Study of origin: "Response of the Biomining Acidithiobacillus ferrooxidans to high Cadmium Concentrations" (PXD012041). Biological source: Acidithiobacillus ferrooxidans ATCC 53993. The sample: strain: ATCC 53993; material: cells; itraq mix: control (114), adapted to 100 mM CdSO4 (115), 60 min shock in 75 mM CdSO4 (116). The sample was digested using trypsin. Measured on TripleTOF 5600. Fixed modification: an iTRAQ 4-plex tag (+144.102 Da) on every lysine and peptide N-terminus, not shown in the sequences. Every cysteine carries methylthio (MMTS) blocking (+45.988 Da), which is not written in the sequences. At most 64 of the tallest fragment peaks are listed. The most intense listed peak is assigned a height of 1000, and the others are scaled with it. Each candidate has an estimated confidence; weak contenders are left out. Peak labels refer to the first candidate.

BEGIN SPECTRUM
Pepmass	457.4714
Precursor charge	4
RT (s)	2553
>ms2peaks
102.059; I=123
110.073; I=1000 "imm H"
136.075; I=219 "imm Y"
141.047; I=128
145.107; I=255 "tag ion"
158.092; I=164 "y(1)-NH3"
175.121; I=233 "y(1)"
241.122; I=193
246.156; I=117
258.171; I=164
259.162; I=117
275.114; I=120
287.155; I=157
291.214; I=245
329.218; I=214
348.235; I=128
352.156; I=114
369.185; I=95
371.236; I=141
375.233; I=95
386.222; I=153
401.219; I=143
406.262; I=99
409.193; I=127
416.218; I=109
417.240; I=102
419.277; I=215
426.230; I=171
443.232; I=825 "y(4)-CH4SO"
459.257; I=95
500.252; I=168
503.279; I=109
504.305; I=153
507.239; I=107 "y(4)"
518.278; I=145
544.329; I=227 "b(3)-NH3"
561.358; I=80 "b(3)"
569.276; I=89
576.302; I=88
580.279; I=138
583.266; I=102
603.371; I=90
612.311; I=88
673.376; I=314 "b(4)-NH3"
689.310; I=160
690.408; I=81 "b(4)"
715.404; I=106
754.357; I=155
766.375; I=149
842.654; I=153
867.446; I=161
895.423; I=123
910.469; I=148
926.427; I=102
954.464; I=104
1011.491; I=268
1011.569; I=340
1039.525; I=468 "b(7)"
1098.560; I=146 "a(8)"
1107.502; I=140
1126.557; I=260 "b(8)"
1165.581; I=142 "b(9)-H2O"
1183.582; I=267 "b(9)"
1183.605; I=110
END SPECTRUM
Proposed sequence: LFREYGESGHGQM(ox)R 99%
Mods: oxidation on M13 | Elemental formula: C75[13C]3H119N24[15N]O24S | Theoretical neutral mass: 1825.8652 Da | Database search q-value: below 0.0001 | Protein match: Phosphoribulokinase (DN052_05595, A0A2W1KUC0) | Location: 82-95 | Taxon: Acidithiobacillus ferrooxidans | Neutral mass: 1825.856 Da | Order taken from the database: L1-R3, Y5-E7, G11-M13